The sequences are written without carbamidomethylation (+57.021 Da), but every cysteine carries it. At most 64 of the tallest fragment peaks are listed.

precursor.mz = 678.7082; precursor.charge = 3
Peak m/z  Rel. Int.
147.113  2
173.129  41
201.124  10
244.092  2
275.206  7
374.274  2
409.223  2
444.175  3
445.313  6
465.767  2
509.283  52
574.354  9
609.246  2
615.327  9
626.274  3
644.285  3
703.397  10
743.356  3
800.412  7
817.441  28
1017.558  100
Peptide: unassigned
Observed mass: 2033.103 Da

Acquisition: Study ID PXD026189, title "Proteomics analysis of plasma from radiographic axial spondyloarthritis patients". Taxon: Homo sapiens. Conditions of this sample: material: depleted plasma; treatment: adalimumab; clinical group: axial spondyloarthritis, responder. The digesting enzyme was trypsin. Tandem mass spectra were obtained on Q Exactive HF.